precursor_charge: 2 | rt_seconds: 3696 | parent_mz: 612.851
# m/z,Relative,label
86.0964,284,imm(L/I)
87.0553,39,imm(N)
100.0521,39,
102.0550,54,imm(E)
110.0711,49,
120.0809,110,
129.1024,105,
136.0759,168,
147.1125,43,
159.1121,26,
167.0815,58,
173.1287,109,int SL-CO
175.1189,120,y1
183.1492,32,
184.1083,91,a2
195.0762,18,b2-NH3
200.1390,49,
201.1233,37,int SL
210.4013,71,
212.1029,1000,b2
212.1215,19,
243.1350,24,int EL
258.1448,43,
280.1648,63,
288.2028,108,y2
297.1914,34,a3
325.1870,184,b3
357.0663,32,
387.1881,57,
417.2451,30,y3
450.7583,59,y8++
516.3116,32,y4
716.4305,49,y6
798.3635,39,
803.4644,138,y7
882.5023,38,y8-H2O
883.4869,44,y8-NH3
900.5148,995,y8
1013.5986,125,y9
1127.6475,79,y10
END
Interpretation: PNLPSSLVELR
How sure: 0.99
Could also be: -
Mods: none
Formula: C54H93N15O17
Calculated monoisotopic mass: 1223.6874 Da
Explained intensity: 79%
Backbone bonds with an ion: 9 of 10
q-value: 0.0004
Species: Homo sapiens
Observed mass: 1223.687 Da
Cleavage: one end was not made by the enzyme
Order taken from the database: S6-L7

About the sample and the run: Material from Homo sapiens was analysed. Experimental condition: material: aortic valve leaflet; extract: 4 M guanidine hydrochloride extract (core matrisome), deglycosylated. Enzyme used for proteolysis: trypsin. Measured on Q Exactive HF (HCD).